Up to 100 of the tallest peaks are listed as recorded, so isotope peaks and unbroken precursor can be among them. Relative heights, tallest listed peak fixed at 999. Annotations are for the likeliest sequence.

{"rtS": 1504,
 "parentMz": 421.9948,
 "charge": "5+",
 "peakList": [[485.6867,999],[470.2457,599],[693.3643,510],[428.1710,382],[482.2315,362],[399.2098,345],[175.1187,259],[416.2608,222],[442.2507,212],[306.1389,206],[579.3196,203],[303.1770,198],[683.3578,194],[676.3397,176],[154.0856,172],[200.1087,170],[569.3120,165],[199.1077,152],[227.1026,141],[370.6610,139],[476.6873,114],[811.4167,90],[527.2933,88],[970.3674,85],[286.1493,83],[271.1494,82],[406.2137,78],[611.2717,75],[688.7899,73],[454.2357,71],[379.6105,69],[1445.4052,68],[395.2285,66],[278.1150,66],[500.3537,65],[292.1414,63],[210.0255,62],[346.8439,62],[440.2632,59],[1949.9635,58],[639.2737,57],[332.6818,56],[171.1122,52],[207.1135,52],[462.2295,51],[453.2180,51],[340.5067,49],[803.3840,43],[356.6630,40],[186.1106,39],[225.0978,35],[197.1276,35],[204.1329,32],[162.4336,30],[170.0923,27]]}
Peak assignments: 440.2632: y4, 527.2933: y5 +S, 332.6818: y6 2+ +H, 811.4167: y7 +F, 406.2137: y7 2+, 482.2315: b4, 611.2717: b5 +E, 306.1389: b5 2+, 370.6610: b6 2+ +E, 428.1710: b7 2+ +D, 970.3674: b8 +D, 485.6867: b8 2+, 476.6873: b8-H2O 2+, 454.2357: a4
ID: MRGHEEDDVPEFHSHGVK (very high)
Mods: none
Molecular formula: C89H132N28O30S
Matched intensity: 35%
Cleavages seen: 9 of 17
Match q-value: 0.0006
Protein match: Fibrinogen alpha chain (LOC106578169, A0A1S3N9Y0)
Position in protein: 466-483
Precursor neutral mass: 2104.938 Da
Specificity: one end was not made by the enzyme
Residues whose order the peaks leave open: M1-H4, V9-E11, H15-K18

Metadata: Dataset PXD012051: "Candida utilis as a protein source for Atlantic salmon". The sample was obtained from Salmo salar. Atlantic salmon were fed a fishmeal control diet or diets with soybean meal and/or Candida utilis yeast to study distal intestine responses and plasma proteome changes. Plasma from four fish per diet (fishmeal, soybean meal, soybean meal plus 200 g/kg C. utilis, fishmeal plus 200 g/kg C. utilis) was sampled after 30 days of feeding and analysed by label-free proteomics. Cleaved with trypsin. Tandem mass spectra were obtained on Q Exactive.